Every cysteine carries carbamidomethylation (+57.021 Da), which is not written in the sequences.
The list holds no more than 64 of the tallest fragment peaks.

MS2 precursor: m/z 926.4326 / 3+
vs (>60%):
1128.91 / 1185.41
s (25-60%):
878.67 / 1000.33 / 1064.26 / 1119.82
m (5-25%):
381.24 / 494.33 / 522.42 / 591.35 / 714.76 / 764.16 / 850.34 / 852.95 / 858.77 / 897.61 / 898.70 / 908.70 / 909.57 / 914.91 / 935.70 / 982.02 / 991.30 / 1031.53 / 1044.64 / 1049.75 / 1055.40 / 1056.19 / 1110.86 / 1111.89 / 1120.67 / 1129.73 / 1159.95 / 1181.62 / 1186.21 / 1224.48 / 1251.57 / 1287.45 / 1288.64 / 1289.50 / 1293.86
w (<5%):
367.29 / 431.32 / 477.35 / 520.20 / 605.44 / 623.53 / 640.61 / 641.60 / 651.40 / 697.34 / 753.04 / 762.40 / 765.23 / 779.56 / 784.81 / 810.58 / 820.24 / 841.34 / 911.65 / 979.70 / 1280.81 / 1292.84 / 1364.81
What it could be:
* GFGFIEQENGGDVFVHFSGIASDGYK 0.99
Modified residues: none
Monoisotopic mass: 2776.2769 Da
Mass error: -0.3 ppm
Backbone bonds with an ion: 17 of 25
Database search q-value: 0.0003
From protein: Cold shock protein CspA (cspB, A0A0H3KB01)
Location: 14-39
Measured neutral mass: 2776.276 Da
Order not shown by the fragments: G1-F2, G3-F4, G11-D12, G19-I20, A21-D23, G24-K26
Marked peaks: y3 (367.29), y6 (640.61), y8 (810.58), y9 (897.61), y10 (1044.64), y11 (1181.62), y12 (1280.81), y13++ (714.76), y14++ (764.16), y16++ (850.34), y17++ (878.67), y18++ (935.70), y19++ (1000.33), y20++ (1064.26), y21++ (1128.91), y22++ (1185.41), y24++ (1287.45), b5 (522.42), b6 (651.40), b7 (779.56), b8 (908.70), b12 (1251.57), y19-H2O++ (991.30), y20-H2O++ (1055.40), y21-H2O++ (1119.82), b7-NH3 (762.40), b16-H2O++ or y24+++ (858.77), b8 isotope (909.57)

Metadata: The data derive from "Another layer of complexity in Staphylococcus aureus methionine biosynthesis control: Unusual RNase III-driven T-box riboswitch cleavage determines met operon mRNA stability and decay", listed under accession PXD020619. Biological source: Staphylococcus aureus subsp. aureus str. Newman. Recorded for this sample: strain: Newman; material: cells; medium: chemically defined medium without methionine; treatment: methionine addition after methionine deprivation; dose: 10 mM methionine. The digest was prepared with trypsin. The fragment scans are low resolution (about ±0.5 m/z).